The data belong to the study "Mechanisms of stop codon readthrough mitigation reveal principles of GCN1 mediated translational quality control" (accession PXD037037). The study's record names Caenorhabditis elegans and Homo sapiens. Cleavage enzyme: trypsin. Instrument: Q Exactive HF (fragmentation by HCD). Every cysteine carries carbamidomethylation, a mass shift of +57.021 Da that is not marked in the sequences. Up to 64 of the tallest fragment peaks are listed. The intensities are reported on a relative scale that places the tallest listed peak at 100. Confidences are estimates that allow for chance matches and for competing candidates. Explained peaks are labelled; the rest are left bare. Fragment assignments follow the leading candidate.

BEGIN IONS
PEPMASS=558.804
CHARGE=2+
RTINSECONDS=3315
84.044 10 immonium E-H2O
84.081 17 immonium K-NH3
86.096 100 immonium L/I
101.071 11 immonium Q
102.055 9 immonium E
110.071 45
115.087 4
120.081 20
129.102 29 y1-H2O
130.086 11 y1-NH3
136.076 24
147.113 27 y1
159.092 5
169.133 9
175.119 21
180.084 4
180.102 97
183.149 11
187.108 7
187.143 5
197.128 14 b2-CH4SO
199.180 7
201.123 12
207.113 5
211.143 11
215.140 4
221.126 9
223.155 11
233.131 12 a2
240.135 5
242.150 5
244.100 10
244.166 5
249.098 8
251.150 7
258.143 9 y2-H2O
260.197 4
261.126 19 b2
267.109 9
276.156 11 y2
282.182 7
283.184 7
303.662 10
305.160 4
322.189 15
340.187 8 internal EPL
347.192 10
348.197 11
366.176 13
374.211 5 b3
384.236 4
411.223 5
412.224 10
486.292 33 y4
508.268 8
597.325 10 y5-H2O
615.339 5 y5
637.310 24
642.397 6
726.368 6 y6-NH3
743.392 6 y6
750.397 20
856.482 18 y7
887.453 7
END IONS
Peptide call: LM[Oxidation]LQEPLEK - 90%
Mods: oxidation on M2
Formula: C49H85N11O16S
Matched intensity: 41%
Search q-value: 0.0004
Taxon: Homo sapiens
Neutral mass: 1115.593 Da
Residues the ladder does not order: L1-M2, P6-L7
Looks chimeric with: VEHIEWFR [z=2] - 175.119 = y1, 322.189 = y2, 366.176 = b3, 508.268 = y3, 637.310 = y4, 750.397 = y5, 887.453 = y6